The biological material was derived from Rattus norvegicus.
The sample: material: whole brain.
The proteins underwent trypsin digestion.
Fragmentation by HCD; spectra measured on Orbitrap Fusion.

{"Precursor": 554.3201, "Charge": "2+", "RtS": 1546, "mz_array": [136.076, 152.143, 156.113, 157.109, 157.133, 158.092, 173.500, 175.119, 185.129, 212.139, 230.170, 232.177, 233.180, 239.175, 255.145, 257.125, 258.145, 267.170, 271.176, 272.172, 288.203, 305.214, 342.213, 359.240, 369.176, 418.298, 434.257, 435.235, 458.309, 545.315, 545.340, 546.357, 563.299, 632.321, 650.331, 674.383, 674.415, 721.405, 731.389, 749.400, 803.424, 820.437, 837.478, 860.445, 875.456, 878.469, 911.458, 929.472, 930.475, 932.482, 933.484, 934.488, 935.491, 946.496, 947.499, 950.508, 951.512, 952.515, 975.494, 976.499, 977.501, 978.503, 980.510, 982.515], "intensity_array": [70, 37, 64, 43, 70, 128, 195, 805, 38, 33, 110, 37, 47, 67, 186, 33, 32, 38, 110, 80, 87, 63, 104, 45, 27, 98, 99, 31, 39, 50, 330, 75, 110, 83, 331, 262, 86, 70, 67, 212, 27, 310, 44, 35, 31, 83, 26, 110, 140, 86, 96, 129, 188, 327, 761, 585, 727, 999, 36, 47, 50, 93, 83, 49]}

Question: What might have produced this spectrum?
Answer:
1) (tmtpro)-EESGLIR (very likely, 90%)

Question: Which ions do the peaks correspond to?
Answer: y1 (175.119), b3 (650.331), y5 (545.340), b5 (820.437), y6 (674.383), y1-17 (158.092), b2 (563.299), y2-17 (271.176), b1 (434.257), y2 (288.203), b3-18 (632.321), intact tag (305.214), p-18(2+) (545.315), y1-18 (157.109), y4 (458.309), internal SGL (258.145)

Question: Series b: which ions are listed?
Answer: b1, b2, b3 and b5.